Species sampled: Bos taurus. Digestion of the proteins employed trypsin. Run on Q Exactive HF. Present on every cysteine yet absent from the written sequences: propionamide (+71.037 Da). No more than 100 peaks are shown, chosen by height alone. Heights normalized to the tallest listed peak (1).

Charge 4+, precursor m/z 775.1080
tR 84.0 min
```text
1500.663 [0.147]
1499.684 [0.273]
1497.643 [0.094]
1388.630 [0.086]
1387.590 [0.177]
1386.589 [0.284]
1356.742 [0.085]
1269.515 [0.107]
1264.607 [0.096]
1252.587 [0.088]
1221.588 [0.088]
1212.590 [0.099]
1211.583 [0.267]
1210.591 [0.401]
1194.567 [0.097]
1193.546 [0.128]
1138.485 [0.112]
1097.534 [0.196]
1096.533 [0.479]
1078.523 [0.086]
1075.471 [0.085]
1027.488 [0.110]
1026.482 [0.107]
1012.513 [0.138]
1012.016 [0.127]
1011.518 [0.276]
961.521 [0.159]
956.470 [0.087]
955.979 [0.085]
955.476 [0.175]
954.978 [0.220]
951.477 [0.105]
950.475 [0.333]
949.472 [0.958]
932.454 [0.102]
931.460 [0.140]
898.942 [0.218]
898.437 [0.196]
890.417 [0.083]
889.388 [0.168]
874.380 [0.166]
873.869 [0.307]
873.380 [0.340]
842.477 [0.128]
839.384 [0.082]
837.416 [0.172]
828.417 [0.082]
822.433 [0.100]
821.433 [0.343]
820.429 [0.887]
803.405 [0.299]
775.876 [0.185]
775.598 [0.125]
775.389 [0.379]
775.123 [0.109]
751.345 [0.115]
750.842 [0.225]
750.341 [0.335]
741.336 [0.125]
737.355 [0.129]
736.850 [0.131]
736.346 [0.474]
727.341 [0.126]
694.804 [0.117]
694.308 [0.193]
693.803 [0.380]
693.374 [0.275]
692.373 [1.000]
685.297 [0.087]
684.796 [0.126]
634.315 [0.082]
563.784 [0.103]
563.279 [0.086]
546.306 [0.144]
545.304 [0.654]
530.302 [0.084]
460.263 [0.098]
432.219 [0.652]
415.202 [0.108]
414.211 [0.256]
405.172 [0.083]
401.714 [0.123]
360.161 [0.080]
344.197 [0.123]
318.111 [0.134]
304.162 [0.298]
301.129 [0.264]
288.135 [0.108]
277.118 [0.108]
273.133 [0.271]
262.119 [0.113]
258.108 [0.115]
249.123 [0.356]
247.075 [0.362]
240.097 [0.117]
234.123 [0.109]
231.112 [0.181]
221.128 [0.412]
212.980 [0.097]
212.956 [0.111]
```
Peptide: FTLDCTHPVEDGIMDAANFEQFLQER (confidence 99%)
Theoretical neutral mass: 3096.3957 Da
Mass error: +2.3 ppm
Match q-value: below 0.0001
Protein: Large ribosomal subunit protein eL22 (RPL22, A0AAA9SFF8)
Residues: 23-48
Protein's organism: Bos taurus
Neutral mass: 3096.403 Da
Residues the ladder does not order: F1-T2, L3-H7, P8-G12, M14-D15, E25-R26
Fragment annotation: 304.162 [y2], 432.219 [y3], 545.304 [y4], 692.373 [y5], 820.429 [y6], 949.472 [y7], 1096.533 [y8], 1210.591 [y9], 249.123 [b2], 889.388 [b7], 1386.589 [b12], 693.803 [b12^2], 1499.684 [b13], 750.341 [b13^2], 873.380 [b15^2], 414.211 [y3-H2O], 803.405 [y6-NH3], 401.714 [y6-H2O^2], 931.460 [y7-H2O], 1078.523 [y8-H2O], 1193.546 [y9-NH3], 1264.607 [y10-NH3], 231.112 [b2-H2O], 344.197 [b3-H2O], 684.796 [b12-H2O^2], 741.336 [b13-H2O^2], 1388.630 [b24-H2O^2], 221.128 [a2], 234.123 [int NF-CO], 240.097 [int EQ-H2O], 247.075 [int MD], 258.108 [int EQ], 262.119 [int NF], 277.118 [int FE], 318.111 [int MDA], 360.161 [int IMD], 546.306 [y4 isotope], 685.297 [b12-H2O^2 isotope], 693.374 [y5 isotope], 694.308 [b12^2 isotope], 694.804 [b12^2 2nd isotope], 750.842 [b13^2 isotope], 751.345 [b13^2 2nd isotope], 821.433 [y6 isotope], 822.433 [y6 2nd isotope], 950.475 [y7 isotope], 951.477 [y7 2nd isotope], 1097.534 [y8 isotope], 1387.590 [b12 isotope]